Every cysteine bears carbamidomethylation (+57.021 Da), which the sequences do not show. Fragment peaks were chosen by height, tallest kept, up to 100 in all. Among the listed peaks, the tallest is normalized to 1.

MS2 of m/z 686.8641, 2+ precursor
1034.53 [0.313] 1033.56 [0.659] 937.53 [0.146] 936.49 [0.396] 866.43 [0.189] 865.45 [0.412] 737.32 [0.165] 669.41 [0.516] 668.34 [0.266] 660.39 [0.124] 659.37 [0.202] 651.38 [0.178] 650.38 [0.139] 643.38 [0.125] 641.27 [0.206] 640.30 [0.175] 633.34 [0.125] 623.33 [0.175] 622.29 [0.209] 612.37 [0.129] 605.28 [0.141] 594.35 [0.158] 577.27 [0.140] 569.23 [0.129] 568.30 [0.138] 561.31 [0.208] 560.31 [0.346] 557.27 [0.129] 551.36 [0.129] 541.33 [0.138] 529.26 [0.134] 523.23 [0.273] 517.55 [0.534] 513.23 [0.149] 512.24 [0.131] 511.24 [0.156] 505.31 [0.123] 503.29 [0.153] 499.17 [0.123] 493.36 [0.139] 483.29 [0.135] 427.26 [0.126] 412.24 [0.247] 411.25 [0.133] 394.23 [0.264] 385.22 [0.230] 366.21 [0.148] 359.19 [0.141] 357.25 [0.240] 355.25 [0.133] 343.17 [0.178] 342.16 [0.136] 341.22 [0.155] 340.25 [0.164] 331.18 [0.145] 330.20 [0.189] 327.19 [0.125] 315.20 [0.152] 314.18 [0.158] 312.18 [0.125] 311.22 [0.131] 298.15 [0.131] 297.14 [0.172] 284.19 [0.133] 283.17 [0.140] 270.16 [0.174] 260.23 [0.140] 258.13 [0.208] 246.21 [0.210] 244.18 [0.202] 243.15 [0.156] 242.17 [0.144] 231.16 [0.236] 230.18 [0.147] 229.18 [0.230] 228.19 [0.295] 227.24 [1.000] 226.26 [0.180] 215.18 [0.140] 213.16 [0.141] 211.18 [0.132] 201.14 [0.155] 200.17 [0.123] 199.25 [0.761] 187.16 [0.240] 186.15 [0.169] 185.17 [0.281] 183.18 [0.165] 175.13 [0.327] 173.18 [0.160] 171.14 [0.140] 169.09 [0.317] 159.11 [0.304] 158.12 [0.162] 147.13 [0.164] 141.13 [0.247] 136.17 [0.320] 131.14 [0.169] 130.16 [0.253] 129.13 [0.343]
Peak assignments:
y1 +K: 147.13
y3 +SC: 394.23
y4 +E: 523.23
y5 +V: 622.29
y6 +D: 737.32
y8 +GA: 865.45
y9 +A: 936.49
y10 +P: 1033.56
y10++: 517.55
b2 +LL: 227.24
b3 +L: 340.25
y1-H2O: 129.13
y4-H2O: 505.31
y5-NH3: 605.28
a2: 199.25
y8 isotope: 866.43
y9 isotope: 937.53
y10 isotope: 1034.53
Rank 1: LLLPAGADVESCK (99%)
Chemical formula: C59H101N15O20S | Calculated mass: 1371.7068 Da | Precursor error: +5.0 ppm | Intensity explained: 30% | Backbone bonds with an ion: 9 of 12 | Source protein: ER membrane protein complex subunit 1 (Tb04.5E12.1170, Q57ZY7) | Organism: Trypanosoma brucei | Observed mass: 1371.714 Da | Stretches of unproven order: G6-A7, S11-C12

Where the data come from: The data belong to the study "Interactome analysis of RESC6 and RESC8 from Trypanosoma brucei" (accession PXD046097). Organism(s): Trypanosoma brucei. Experimental condition: strain: procyclic form 29-13; material: mitochondrial extract; extract: streptavidin pulldown of biotinylated proteins; genotype: RESC6-TurboID, RESC14 RNAi. The digesting enzyme was trypsin. Instrument used: Orbitrap Fusion Lumos. Fragmentation used: HCD. The fragment scans are low resolution (about ±0.5 m/z).